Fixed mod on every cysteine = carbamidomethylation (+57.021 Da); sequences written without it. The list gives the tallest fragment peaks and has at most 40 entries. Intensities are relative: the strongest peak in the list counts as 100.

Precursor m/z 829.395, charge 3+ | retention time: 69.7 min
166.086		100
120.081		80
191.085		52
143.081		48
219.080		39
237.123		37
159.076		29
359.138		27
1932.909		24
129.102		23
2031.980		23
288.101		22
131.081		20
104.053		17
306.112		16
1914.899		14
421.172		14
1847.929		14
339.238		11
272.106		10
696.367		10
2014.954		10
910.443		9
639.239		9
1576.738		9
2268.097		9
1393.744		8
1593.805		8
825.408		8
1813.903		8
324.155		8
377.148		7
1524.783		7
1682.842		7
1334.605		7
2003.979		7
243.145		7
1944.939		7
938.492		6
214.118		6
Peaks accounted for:
m/z 166.09: y1
m/z 237.12: y2
m/z 324.16: y3
m/z 910.44: y8
m/z 1847.93: y16
m/z 2268.10: y20
m/z 219.08: b2
m/z 306.11: b3
m/z 377.15: b4
m/z 639.24: b6
m/z 1334.61: b12
m/z 1576.74: b14
m/z 1932.91: b17
m/z 2031.98: b18
m/z 1944.94: y17-18
m/z 288.10: b3-18
m/z 359.14: b4-18
m/z 1914.90: b17-18
m/z 2014.95: b18-17
m/z 191.09: a2
m/z 2003.98: a18
m/z 131.08: int. SA-28
m/z 159.08: int. SA
m/z 214.12: int. NV
m/z 243.15: int. KN
m/z 339.24: int. PLK
m/z 421.17: int. SAFD
m/z 696.37: int. PLKNQD
m/z 104.05: immonium M
m/z 120.08: immonium F
Potential peptides:
1. SMSAFDPLKNQDEINKNVMSAF - 99%
Explained intensity: 83%; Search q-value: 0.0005; Source protein: TFG protein (Tfg, Q9Z1A1); Location: 165-186; Species: Mus musculus; Observed mass: 2485.163 Da

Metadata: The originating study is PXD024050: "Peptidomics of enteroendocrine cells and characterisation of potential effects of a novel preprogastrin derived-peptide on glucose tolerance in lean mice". The sample comes from Mus musculus. Peptidomics of mouse enteroendocrine cells (FACS-purified NeuroD1/YFP-positive cells), gastrointestinal tissue and primary intestinal culture supernatants to identify novel gut-derived peptides. Designs include regional comparison along the gut, basal versus forskolin/IBMX/glucose-stimulated secretion, and lean versus high fat diet-fed mice. Selected candidate peptides were then tested in vivo for effects on glucose tolerance. FACS-sorted cells or tissue homogenised in 6 M guanidine HCl, 80% acetonitrile precipitation, HLB µElution SPE, reduction and alkylation; nano-flow LC-MS/MS on Q Exactive Plus, data-dependent acquisition, PEAKS identification. No protease was used to prepare these peptides.